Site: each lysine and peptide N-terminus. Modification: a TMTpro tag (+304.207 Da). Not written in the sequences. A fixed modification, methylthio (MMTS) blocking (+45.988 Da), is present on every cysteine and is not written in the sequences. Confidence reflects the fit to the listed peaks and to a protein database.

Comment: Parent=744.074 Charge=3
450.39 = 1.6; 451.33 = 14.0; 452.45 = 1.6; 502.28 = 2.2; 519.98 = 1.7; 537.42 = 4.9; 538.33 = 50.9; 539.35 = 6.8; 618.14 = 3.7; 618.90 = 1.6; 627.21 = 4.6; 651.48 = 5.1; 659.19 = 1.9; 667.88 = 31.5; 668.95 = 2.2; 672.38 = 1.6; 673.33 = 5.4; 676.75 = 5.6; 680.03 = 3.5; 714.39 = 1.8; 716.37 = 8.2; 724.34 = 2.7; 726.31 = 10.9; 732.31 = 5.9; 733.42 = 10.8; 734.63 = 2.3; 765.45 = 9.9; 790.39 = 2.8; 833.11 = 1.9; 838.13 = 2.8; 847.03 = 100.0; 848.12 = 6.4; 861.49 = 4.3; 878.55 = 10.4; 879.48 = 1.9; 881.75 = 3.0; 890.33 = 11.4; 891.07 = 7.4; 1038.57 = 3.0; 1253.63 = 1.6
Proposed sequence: EINDCIGGTVLNISK
Probability correct: 99%
Molecular formula: C83[13C]14H166N20[15N]4O30S2; Intensity explained: 76%; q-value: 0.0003; Protein: Ribosomal L1 domain-containing protein 1 (RSL1D1, O76021); Species: Homo sapiens
Annotation:
  451.33 y1
  452.45 y1 isotope
  538.33 y2
  627.21 b9++
  651.48 y3
  667.88 b10-H2O++
  676.75 b10++
  724.34 b11-H2O++
  733.42 b11++
  765.45 y4
  790.39 b12++
  838.13 b13-H2O++
  847.03 b13++
  861.49 y5-NH3
  878.55 y5
  879.48 y5 isotope
  890.33 b14++ or y14-H2O++
  1038.57 b6
  1253.63 b9

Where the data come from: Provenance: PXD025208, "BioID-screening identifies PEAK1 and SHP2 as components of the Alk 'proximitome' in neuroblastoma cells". Species of origin: Homo sapiens. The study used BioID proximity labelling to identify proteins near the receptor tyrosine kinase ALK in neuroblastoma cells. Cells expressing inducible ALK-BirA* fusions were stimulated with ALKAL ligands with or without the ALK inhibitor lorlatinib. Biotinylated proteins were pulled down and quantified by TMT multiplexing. For digestion, trypsin was used. The measurements used Orbitrap Fusion Lumos as the mass spectrometer and CID for fragmentation. Fragment tolerance: 0.5 m/z.